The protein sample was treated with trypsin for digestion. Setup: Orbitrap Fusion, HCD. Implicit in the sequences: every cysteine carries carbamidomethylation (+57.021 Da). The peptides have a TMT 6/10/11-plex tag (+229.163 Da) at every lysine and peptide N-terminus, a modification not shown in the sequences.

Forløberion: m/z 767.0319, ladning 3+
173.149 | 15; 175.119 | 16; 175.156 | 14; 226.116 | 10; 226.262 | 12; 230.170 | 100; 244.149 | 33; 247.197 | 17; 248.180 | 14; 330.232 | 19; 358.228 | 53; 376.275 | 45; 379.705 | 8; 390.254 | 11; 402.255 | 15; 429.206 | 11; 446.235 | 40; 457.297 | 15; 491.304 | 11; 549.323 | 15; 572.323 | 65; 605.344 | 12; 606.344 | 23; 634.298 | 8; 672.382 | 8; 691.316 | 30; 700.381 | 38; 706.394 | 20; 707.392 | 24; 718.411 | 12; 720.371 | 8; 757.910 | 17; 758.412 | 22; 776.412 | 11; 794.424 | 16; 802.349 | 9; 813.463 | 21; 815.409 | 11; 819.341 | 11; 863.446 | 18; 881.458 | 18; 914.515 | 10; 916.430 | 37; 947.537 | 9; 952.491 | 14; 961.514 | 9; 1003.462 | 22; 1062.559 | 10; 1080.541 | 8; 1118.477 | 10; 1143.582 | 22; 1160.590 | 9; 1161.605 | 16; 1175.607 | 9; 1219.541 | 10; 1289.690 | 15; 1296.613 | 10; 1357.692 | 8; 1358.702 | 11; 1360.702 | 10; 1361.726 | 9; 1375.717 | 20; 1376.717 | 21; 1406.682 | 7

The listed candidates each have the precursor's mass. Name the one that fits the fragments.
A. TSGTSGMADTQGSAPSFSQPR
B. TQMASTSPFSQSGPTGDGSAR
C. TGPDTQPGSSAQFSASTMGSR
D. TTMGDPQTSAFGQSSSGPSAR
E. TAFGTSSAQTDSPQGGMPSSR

TAFGTSSAQTDSPQGGMPSSR, listed as E.

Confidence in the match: almost certain
Fragment ions: cleaved tag = 230.170; y4 = 446.235; y9 = 916.430; y7 = 691.316; b5 = 707.392; b4 = 606.344; y10 = 1003.462; b7 = 881.458; b7-H2O = 863.446; y1 = 175.119; b6 = 794.424; b2 = 402.255; b3 = 549.323; b8 = 952.491; y4-NH3 = 429.206; b6-H2O = 776.412; b11 = 1296.613; y11 = 1118.477; y12 = 1219.541; y8-NH3 = 802.349; b9 = 1080.541; y6 = 634.298